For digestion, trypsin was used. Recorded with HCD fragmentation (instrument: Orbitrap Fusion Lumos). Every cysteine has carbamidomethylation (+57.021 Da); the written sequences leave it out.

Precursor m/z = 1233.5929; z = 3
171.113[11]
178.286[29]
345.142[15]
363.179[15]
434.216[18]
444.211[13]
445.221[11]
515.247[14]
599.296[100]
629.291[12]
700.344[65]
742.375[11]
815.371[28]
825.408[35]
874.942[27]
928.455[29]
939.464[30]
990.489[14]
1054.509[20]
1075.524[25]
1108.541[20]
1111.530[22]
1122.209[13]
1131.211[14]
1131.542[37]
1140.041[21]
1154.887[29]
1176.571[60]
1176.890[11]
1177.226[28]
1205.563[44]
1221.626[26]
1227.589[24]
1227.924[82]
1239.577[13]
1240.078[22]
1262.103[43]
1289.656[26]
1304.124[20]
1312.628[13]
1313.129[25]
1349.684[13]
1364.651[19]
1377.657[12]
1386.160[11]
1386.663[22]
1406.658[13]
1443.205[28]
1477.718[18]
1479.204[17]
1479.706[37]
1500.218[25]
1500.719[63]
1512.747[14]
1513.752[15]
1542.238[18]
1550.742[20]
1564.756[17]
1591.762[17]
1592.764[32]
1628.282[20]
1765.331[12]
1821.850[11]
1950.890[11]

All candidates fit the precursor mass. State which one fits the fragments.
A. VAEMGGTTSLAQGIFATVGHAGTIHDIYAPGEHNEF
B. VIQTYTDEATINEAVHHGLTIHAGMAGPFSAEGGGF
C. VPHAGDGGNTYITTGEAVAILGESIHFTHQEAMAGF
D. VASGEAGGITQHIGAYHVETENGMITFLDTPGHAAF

The answer is D.

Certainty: very strong, 99%
Peak identities:
ion	m/z
y4	445.221
y6	599.296
y7	700.344
y8	815.371
y9	928.455
y10	1075.524
y11	1176.571
y12	1289.656
y14	1477.718
y15	1591.762
y17	1821.850
y18	1950.890
y23^2+	1239.577
y25^2+	1364.651
y27^2+	1479.204
y30^2+	1592.764
y31^2+	1628.282
y34^3+	1176.890
b2	171.113
b5	444.211
b6	515.247
b8	629.291
b9	742.375
b12	1108.541
b13	1221.626
b15	1349.684
b16	1512.747
b17^2+	825.408
b18^2+	874.942
b19^2+	939.464
b21^2+	1054.509
b22^2+	1111.530
b23^2+	1140.041
b24^2+	1205.563
b25^2+	1262.103
b26^2+	1312.628
b27^2+	1386.160
b29^2+	1500.218
b30^2+	1550.742
b26-17^2+	1304.124
b27-17^2+	1377.657
b30-17^2+	1542.238
parent-18^3+	1227.589
parent-17^3+	1227.924
int(TEN)	345.142
int(PGHA)	363.179
int(PGHAA)	434.216
y34^3+ M+1	1177.226
y23^2+ M+1	1240.078
b26^2+ M+1	1313.129
b27^2+ M+1	1386.663
y27^2+ M+1	1479.706
b29^2+ M+1	1500.719
b16 M+1	1513.752